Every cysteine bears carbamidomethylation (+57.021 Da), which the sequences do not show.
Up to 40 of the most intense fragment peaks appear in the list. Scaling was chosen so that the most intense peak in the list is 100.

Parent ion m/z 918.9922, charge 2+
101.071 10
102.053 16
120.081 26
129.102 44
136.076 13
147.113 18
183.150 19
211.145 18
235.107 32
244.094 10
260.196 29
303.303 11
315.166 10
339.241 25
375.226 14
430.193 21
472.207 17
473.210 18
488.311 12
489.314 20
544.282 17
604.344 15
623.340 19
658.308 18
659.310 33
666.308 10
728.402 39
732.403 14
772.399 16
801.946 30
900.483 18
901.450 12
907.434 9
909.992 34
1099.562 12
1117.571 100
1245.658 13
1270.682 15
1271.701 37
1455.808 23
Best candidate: YAFPIKPISNDETTLK [good, 90%]
Mods: none
Theoretical neutral mass: 1835.9669 Da
Precursor error: +1.6 ppm
Explained intensity: 62%
Bonds covered: 7 of 15
Termini: one end was not made by the enzyme
Residues the ladder does not order: Y1-A2, P4-I5, P7-I8, S9-T14
Assignments:
- imm. F, 120.081
- y1-H2O, 129.102
- imm. Y, 136.076
- y1, 147.113
- int. PI-CO, 183.150
- int. PI, 211.145
- b2, 235.107
- y2, 260.196
- int. ISN, 315.166
- int. PIK, 339.241
- int. ISND, 430.193
- y11++, 623.340
- y13++, 728.402
- y14++, 801.946
- y8, 907.434
- parent-H2O++, 909.992
- y10-H2O, 1099.562
- y10, 1117.571
- y11, 1245.658
- y13, 1455.808

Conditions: Protease for the digest: trypsin. The fragmentation method was HCD.